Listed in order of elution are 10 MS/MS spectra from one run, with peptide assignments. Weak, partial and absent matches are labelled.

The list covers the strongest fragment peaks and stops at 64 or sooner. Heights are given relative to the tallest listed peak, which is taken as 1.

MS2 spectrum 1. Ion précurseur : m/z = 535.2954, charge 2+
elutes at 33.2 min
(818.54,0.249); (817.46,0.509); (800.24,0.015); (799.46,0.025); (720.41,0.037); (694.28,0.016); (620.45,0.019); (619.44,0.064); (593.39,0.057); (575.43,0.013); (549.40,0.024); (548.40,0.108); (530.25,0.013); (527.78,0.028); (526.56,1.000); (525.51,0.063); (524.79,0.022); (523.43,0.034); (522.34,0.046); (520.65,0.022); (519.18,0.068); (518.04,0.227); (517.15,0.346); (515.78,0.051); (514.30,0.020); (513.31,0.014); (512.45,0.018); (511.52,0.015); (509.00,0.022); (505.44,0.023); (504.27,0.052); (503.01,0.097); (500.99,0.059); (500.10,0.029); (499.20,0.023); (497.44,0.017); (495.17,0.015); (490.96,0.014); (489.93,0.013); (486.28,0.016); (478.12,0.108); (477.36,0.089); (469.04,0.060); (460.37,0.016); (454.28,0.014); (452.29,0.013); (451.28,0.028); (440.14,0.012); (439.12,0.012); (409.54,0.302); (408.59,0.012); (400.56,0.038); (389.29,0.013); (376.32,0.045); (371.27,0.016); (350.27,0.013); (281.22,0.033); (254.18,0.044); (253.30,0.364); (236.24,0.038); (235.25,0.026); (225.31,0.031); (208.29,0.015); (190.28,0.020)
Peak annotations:
376.32	y1 +K[+229.1629]
477.36	y2 +T
548.40	y3 +A
619.44	y4 +A
720.41	y5 +T
817.46	y6 +P
409.54	y6 2+
478.12	y7 2+ +H
253.30	b2 +DH
451.28	b4 +PT
522.34	b5 +A
593.39	b6 +A
799.46	y6-H2O
235.25	b2-H2O
504.27	b5-H2O
526.56	prec-H2O 2+
505.44	b5-H2O isotope
549.40	y3 isotope
620.45	y4 isotope
818.54	y6 isotope
Suggested sequence: DHPTAATK[+229.1629]
Posterior probability: 99%
Calculated mass: 1068.5767 Da; Precursor error: -0.4 ppm; Matched intensity: 65%

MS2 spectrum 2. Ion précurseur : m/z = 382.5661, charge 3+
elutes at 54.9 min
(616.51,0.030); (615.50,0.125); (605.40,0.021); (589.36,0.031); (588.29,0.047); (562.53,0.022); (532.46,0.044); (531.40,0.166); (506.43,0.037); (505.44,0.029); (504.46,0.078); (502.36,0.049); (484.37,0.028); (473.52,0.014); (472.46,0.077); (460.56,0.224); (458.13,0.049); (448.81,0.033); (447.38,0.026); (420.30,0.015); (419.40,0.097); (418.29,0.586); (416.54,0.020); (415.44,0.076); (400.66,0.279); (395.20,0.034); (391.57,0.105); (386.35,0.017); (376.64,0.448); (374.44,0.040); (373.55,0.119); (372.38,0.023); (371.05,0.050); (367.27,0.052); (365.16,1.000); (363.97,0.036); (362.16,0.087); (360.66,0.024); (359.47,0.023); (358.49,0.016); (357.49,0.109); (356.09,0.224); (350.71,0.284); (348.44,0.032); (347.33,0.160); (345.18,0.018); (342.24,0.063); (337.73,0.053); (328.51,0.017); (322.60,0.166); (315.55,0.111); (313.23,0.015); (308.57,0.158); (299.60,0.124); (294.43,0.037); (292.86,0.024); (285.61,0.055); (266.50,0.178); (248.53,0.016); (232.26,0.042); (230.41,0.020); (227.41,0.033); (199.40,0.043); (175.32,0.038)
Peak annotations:
232.26	y2 +GR
347.33	y3 +D
418.29	y4 +A
531.40	y5 +L
266.50	y5 2+
415.44	b2 +K[+229.1629]G
502.36	b3 +S
615.50	b4 +L
308.57	b4 2+
365.16	b5 2+ +L
400.66	b6 2+ +A
484.37	b3-H2O
391.57	b6-H2O 2+
376.64	prec-H2O 3+
416.54	b2 isotope
419.40	y4 isotope
532.46	y5 isotope
616.51	b4 isotope
Suggested sequence: K[+229.1629]GSLLADGR
Posterior probability: 95%
Calculated mass: 1144.6767 Da; Precursor error: -0.2 ppm; Matched intensity: 57%

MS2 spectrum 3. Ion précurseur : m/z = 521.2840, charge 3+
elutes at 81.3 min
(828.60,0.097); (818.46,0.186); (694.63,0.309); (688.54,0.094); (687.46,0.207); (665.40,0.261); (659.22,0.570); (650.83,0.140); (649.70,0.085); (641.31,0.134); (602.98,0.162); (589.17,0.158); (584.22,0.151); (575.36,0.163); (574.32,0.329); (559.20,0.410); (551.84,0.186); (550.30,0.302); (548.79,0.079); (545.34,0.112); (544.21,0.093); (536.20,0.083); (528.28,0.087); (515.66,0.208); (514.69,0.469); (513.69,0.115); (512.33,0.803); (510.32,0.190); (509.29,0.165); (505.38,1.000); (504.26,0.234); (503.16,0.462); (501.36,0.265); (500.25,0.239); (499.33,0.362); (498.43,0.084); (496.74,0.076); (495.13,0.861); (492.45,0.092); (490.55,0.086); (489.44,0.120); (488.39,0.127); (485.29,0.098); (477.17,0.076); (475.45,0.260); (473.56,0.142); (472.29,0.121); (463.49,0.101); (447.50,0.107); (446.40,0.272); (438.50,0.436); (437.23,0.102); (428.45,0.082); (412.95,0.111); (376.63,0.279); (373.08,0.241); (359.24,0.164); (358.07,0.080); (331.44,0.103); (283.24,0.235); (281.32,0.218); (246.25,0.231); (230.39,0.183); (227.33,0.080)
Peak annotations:
246.25	y2 +AR
359.24	y3 +L
446.40	y4 +S
574.32	y5 +Q
687.46	y6 +L
818.46	y7 +M
438.50	b5 2+
495.13	b6 2+ +L
559.20	b7 2+ +Q
659.22	b9 2+ +SL
694.63	b10 2+ +A
501.36	b2-NH3
447.50	y4 isotope
575.36	y5 isotope
688.54	y6 isotope
Suggested sequence: K[+229.1629]C[+57.0215]PEMLQSLAR
Posterior probability: 40%
Also possible: [+229.1629]-KC[+57.0215]PEMLQSLAR (40%)

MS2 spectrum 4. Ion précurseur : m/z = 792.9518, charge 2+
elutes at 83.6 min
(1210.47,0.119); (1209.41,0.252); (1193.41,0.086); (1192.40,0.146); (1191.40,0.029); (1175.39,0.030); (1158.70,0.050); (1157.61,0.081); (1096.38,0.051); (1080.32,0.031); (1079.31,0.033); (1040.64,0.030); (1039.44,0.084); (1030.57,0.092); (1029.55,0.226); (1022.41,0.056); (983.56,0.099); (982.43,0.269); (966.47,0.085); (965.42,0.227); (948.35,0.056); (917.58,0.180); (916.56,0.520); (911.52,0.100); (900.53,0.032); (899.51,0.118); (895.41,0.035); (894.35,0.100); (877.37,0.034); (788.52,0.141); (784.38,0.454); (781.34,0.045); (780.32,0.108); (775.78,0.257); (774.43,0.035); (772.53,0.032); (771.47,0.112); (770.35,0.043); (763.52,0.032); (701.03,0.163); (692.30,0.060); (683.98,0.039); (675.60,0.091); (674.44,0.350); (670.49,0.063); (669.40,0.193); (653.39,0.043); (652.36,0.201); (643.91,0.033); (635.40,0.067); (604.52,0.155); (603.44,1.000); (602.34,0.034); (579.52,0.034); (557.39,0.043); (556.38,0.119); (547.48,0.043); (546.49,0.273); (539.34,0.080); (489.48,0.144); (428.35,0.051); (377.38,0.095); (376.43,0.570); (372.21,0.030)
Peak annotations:
376.43	y1 +K[+229.1629]
489.48	y2 +L
546.49	y3 +G
603.44	y4 +G
674.44	y5 +A
788.52	y6 +N
916.56	y7 +Q
1029.55	y8 +I
1157.61	y9 +Q
579.52	y9 2+
643.91	y10 2+ +E
701.03	y11 2+ +N
428.35	b4
556.38	b5 +Q
669.40	b6 +I
911.52	b8 +QN
982.43	b9 +A
1039.44	b10 +G
1096.38	b11 +G
771.47	y6-NH3
899.51	y7-NH3
539.34	b5-NH3
652.36	b6-NH3
780.32	b7-NH3
894.35	b8-NH3
965.42	b9-NH3
1022.41	b10-NH3
784.38	prec-H2O 2+
377.38	y1 isotope
547.48	y3 isotope
557.39	b5 isotope
604.52	y4 isotope
653.39	b6-NH3 isotope
670.49	b6 isotope
675.60	y5 isotope
772.53	y6-NH3 isotope
781.34	b7-NH3 isotope
895.41	b8-NH3 isotope
900.53	y7-NH3 isotope
917.58	y7 isotope
966.47	b9-NH3 isotope
983.56	b9 isotope
1030.57	y8 isotope
1158.70	y9 isotope
Suggested sequence: LANEQIQNAGGLK[+229.1629]
Posterior probability: 99%
Calculated mass: 1583.8834 Da; Precursor error: +3.6 ppm; Matched intensity: 83%

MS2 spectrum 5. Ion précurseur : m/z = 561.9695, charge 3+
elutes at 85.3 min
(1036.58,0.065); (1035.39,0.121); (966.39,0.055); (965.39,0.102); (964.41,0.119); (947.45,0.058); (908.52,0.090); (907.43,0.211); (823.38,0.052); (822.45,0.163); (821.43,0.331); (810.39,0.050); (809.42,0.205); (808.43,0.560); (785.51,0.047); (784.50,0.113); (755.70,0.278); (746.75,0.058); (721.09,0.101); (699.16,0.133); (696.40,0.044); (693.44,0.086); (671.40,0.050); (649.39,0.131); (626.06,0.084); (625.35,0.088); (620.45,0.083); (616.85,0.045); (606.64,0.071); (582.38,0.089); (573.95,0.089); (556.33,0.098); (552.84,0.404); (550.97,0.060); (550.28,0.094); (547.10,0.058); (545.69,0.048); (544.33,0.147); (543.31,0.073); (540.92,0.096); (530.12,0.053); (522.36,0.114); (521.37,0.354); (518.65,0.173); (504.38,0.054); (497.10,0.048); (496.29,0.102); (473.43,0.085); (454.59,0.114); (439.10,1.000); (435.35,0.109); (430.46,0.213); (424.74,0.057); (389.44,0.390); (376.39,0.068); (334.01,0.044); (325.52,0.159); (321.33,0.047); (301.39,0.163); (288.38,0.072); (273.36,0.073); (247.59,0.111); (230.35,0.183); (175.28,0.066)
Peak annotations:
175.28	y1 +R
435.35	y3 +FL
693.44	y5 +EE
808.43	y6 +D
907.43	y7 +V
454.59	y7 2+
1035.39	y8 +Q
518.65	y8 2+
582.38	y9 2+ +Q
521.37	b2 +K[+229.1629]Y
649.39	b3 +Q
389.44	b4 2+ +Q
439.10	b5 2+ +V
496.29	b6 2+ +D
625.35	b8 2+ +EE
699.16	b9 2+ +F
755.70	b10 2+ +L
504.38	b2-NH3
556.33	prec-H2O 3+
522.36	b2 isotope
809.42	y6 isotope
908.52	y7 isotope
1036.58	y8 isotope
Suggested sequence: K[+229.1629]YQQVDEEFLR
Posterior probability: 85%
Calculated mass: 1682.8831 Da; Precursor error: +2.1 ppm; Matched intensity: 53%

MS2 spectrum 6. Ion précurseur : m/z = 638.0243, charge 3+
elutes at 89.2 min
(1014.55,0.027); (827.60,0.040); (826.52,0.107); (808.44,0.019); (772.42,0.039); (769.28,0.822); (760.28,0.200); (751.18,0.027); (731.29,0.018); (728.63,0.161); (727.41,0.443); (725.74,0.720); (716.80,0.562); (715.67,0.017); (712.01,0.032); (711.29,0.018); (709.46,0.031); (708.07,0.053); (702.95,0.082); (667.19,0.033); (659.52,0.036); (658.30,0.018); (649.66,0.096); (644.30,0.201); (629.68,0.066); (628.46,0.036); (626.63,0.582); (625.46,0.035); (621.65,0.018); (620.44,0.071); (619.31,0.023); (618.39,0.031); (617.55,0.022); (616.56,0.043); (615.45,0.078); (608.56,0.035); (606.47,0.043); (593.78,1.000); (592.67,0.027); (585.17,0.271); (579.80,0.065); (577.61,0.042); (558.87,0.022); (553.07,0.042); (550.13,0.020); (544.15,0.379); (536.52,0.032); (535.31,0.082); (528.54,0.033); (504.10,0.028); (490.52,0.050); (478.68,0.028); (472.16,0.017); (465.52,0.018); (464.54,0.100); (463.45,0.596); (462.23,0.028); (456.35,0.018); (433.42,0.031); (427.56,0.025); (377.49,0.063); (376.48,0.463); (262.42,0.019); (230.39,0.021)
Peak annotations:
376.48	y1 +K[+229.1629]
463.45	y2 +S
626.63	y3 +Y
727.41	y4 +T
826.52	y5 +V
649.66	y9 2+
528.54	b3 +K[+229.1629]AV
615.45	b4 +S
544.15	b8 2+
593.78	b9 2+ +V
644.30	b10 2+ +T
725.74	b11 2+ +Y
769.28	b12 2+ +S
709.46	y4-H2O
377.49	y1 isotope
464.54	y2 isotope
827.60	y5 isotope
Suggested sequence: K[+229.1629]AVSPENMVTYSK[+229.1629]
Posterior probability: 65%
Also possible: [+229.1629]-KAVSPENMVTYSK[+229.1629] (30%)

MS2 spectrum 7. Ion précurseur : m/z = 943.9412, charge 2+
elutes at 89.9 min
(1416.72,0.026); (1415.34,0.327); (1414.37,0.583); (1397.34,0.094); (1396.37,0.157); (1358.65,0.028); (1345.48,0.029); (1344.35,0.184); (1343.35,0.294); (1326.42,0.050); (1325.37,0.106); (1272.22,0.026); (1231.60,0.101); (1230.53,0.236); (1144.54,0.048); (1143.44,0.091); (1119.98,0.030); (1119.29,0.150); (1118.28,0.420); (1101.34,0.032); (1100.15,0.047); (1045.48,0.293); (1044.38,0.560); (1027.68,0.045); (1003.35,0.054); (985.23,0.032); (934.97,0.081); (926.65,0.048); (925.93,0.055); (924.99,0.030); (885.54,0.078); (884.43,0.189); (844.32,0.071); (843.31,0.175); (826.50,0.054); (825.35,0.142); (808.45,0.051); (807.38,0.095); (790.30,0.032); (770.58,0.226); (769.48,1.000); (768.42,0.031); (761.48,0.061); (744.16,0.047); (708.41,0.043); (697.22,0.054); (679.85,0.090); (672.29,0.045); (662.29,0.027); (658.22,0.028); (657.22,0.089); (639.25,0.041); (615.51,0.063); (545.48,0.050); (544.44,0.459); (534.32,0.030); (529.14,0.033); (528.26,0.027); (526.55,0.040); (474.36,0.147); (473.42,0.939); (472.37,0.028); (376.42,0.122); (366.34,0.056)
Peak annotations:
376.42	y1 +K[+229.1629]
473.42	y2 +P
544.44	y3 +A
615.51	y4 +A
672.29	y5 +G
769.48	y6 +P
884.43	y7 +D
1044.38	y8 +C[+57.0215]
1143.44	y9 +V
1230.53	y10 +S
1358.65	y11 +Q
679.85	y11 2+
761.48	y12 2+ +Y
529.14	b4
657.22	b5 +Q
744.16	b6 +S
843.31	b7 +V
1003.35	b8 +C[+57.0215]
1118.28	b9 +D
1272.22	b11 +PG
1343.35	b12 +A
1414.37	b13 +A
639.25	b5-H2O
825.35	b7-H2O
985.23	b8-H2O
1325.37	b12-H2O
1396.37	b13-H2O
934.97	prec-H2O 2+
474.36	y2 isotope
545.48	y3 isotope
658.22	b5 isotope
770.58	y6 isotope
826.50	b7-H2O isotope
844.32	b7 isotope
885.54	y7 isotope
1045.48	y8 isotope
1119.29	b9 isotope
1144.54	y9 isotope
1231.60	y10 isotope
1344.35	b12 isotope
1397.34	b13-H2O isotope
1415.34	b13 isotope
Suggested sequence: SYDYQSVC[+57.0215]DPGAAPK[+229.1629]
Posterior probability: 99%
Calculated mass: 1885.8719 Da; Precursor error: -2.2 ppm; Matched intensity: 90%

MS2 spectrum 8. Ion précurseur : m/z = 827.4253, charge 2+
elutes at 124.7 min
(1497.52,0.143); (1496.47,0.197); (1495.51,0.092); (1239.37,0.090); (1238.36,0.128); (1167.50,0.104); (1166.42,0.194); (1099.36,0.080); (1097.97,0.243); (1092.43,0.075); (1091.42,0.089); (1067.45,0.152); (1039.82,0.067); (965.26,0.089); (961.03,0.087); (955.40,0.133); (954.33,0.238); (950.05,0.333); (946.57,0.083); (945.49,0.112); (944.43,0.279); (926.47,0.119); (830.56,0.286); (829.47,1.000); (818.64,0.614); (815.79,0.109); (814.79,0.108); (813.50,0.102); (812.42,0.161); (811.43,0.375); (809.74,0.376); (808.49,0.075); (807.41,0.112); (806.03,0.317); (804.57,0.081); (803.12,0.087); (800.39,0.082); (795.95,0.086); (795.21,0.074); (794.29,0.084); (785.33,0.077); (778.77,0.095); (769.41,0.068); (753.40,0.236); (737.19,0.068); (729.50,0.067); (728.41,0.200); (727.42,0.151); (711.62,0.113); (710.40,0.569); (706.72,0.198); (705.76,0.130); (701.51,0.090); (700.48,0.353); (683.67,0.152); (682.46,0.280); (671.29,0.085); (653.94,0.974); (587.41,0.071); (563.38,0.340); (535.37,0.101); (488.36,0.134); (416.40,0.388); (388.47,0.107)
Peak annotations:
488.36	y4
587.41	y5 +V
700.48	y6 +L
829.47	y7 +E
944.43	y8 +N[+0.9840]
1091.42	y9 +F
416.40	b2 +[+229.1629]-GE
563.38	b3 +F
710.40	b4 +F
954.33	b6 +N[+0.9840]E
1067.45	b7 +L
1166.42	b8 +V
807.41	b5-H2O
535.37	a3
682.46	a4 or y6-H2O
926.47	y8-H2O or a6
818.64	prec-H2O 2+
701.51	y6 isotope
830.56	y7 isotope
945.49	y8 isotope
955.40	b6 isotope
1092.43	y9 isotope
1167.50	b8 isotope
Suggested sequence: [+229.1629]-GEFFN[+0.9840]ELVGQQR
Posterior probability: 98%
Calculated mass: 1652.8361 Da; Precursor error: -0.0 ppm; Matched intensity: 47%

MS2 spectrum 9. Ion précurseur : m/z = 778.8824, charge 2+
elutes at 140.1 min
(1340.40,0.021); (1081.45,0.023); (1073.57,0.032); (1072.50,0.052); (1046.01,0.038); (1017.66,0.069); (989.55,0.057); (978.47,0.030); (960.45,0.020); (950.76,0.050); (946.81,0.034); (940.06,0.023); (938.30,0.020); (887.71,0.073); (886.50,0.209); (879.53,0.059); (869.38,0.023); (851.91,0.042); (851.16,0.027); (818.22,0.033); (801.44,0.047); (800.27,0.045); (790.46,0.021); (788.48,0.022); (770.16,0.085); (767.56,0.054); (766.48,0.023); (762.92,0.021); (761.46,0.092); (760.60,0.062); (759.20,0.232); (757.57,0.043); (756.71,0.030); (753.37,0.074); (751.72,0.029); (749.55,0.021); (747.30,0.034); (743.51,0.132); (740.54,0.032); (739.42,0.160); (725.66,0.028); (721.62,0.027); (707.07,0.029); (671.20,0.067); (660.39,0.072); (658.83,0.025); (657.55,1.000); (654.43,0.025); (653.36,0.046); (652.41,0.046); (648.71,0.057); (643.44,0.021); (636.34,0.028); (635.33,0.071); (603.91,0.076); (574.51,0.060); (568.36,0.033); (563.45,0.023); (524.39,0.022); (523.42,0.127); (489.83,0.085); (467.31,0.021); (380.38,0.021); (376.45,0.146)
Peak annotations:
376.45	y1 +K[+229.1629]
523.42	y2 +F
652.41	y3 +E
739.42	y4 +S
886.50	y5 +F
1072.50	y6 +W
657.55	y9 2+ +PGS
671.20	b6
818.22	b7 +F
635.33	y3-NH3
869.38	y5-NH3
467.31	b5-H2O
800.27	b7-H2O
801.44	b7-NH3
770.16	prec-H2O 2+
524.39	y2 isotope
636.34	y3-NH3 isotope
740.54	y4 isotope
1073.57	y6 isotope
Suggested sequence: ENPGSWFSEFK[+229.1629]
Posterior probability: 99%
Calculated mass: 1555.7510 Da; Precursor error: -0.5 ppm; Matched intensity: 52%

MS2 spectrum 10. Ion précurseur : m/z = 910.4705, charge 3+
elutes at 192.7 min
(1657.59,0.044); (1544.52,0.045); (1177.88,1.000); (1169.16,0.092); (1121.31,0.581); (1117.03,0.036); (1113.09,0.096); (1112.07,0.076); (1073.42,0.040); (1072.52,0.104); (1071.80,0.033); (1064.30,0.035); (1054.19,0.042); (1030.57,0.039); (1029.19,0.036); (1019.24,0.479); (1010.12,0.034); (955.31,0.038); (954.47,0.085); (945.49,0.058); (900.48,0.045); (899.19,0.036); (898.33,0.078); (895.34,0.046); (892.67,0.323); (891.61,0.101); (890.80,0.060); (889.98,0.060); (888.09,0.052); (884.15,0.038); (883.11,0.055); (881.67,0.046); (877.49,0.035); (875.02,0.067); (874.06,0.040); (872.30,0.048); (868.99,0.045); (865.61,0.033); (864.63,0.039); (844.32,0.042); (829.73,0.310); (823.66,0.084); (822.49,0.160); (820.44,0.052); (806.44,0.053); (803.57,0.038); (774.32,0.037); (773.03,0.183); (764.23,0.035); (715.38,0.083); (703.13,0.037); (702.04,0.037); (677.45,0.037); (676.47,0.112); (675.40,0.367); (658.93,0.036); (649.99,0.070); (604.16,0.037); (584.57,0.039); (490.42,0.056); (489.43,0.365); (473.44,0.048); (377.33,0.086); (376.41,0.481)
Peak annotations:
376.41	y1 +K[+229.1629]
489.43	y2 +L
675.40	y3 +W
822.49	y4 +F
1072.52	y6 +YS
844.32	b9
658.93	b14 2+
715.38	b15 2+ +L
1544.52	b16 +D
773.03	b16 2+
1657.59	b17 +I
829.73	b17 2+
954.47	b19 2+ +YS
1121.31	b21 2+ +FW
1177.88	b22 2+ +L
891.61	y5-H2O
820.44	b17-H2O 2+
945.49	b19-H2O 2+
1019.24	b20-H2O 2+
1112.07	b21-H2O 2+
377.33	y1 isotope
490.42	y2 isotope
676.47	y3 isotope
823.66	y4 isotope
1073.42	y6 isotope
Suggested sequence: ATGATQQDANASSLLDIYSFWLK[+229.1629]
Posterior probability: 90%
Calculated mass: 2728.3911 Da; Precursor error: -0.5 ppm; Matched intensity: 71%

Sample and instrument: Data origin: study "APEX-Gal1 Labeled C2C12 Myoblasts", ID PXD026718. The origin of the sample is Mus musculus. Recorded for this sample: strain: C2C12; material: myoblast cells; treatment: APEX-galectin-1 proximity labeling; extract: streptavidin enrichment of biotinylated proteins. Peptides were produced with trypsin as the protease. Instrument: Orbitrap Fusion, CID. Expect fragment mass errors of up to 0.5 m/z.